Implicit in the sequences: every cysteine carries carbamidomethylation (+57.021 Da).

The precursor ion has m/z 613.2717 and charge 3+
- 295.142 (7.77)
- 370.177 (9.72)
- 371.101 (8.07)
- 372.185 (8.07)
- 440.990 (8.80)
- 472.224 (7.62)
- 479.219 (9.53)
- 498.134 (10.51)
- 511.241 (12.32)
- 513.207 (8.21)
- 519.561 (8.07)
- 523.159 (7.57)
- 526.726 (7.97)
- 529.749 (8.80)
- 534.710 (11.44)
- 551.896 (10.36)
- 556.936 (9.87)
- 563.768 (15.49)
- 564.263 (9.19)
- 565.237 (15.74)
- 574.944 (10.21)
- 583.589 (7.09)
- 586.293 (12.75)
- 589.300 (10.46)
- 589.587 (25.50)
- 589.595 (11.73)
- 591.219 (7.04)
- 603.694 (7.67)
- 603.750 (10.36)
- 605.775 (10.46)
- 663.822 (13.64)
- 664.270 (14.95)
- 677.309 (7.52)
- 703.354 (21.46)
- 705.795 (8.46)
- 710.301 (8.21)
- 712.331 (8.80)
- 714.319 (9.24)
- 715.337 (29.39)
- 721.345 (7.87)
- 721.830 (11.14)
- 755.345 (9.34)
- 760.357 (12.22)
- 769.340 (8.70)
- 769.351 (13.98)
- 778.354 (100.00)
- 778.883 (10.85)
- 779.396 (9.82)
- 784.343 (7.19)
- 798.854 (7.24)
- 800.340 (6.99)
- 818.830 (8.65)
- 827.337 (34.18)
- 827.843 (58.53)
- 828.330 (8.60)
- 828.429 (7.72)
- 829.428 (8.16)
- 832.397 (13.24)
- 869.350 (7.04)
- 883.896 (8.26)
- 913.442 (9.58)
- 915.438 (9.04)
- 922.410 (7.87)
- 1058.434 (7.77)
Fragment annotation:
* 586.293 = y5
* 715.337 = y6
* 828.429 = y7
* 915.438 = y8
* 827.337 = y15++
* 551.896 = y15+++
* 883.896 = y16++
* 589.587 = y16+++
* 663.822 = y12-H3PO4++
* 721.345 = y13-H3PO4++
* 778.354 = y15-H3PO4++
* 818.830 = y15-NH3++
* 827.843 = y15++ isotope
* 829.428 = y7 isotope
Shortlist:
1. ALGGDVS[Phospho]DQSLESHSQK	0.80
2. ALGGDVSDQS[Phospho]LESHSQK	0.20
The fragments leave the site open.
Protein match: G patch domain-containing protein 8 (GPATCH8, Q9UKJ3)

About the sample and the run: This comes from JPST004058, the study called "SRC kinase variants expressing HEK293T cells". The analysed material came from Homo sapiens. Experimental condition: strain: HEK293T; material: cell lysate; extract: TiO2 phosphopeptide enrichment. Protein cleavage by trypsin.